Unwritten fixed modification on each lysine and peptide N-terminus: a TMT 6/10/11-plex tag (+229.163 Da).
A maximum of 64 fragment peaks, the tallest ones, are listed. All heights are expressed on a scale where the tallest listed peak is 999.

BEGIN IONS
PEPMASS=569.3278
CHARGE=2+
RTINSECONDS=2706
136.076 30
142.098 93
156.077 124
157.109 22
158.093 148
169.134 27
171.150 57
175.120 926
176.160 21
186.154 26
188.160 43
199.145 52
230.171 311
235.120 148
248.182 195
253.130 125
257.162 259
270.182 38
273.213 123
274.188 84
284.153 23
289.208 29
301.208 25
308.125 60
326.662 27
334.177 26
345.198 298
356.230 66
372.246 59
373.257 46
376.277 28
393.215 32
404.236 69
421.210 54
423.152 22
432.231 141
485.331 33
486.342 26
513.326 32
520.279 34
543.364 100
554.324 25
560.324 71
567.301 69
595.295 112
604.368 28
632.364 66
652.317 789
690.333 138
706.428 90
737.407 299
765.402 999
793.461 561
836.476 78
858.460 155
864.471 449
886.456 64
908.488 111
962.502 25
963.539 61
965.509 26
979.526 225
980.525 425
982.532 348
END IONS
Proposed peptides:
1) DSYGLVVR [secure]
Modified residues: only the fixed ones; Elemental formula: C48[13C]4H85N12[15N]O15; Calculated mass: 1136.6393 Da; Share of listed intensity explained: 69%; Cleavages seen: 7 of 7; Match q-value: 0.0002; Precursor neutral mass: 1136.641 Da
Assignments:
765.402	b5
175.120	y1
652.317	b4
793.461	y7
864.471	b6
230.171	cleaved tag
737.407	a5
345.198	b1
257.162	y2-NH3
158.093	y1-NH3
432.231	b2
595.295	b3
543.364	y5
706.428	y6
274.188	y2
836.476	a6
560.324	precursor-H2O^2
404.236	a2
567.301	a3
356.230	y3-NH3
963.539	b7
308.125	internal SYG
171.150	internal VV-CO
421.210	internal SYGL
199.145	internal VV
373.257	y3
270.182	internal GLV
136.076	imm(Y)
486.342	y4
334.177	internal YGL
157.109	y1-H2O

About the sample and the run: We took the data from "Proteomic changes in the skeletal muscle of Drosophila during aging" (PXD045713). The sample derives from Drosophila melanogaster. Thoraces (50 per sample) homogenised in 8 M urea, LysC/trypsin digestion, TMT 10-plex labelling, pooled, basic pH reverse-phase fractionation, acidic pH C18 nanoLC-MS/MS on Orbitrap Fusion, data-dependent HCD. Recorded for this sample: run type: fraction series; strain: w1118; material: thorax (skeletal muscle), male; mixed conditions: age 1 week and 8 weeks; fraction: 15. Protease: trypsin. How were the spectra acquired? On Orbitrap Fusion, using HCD.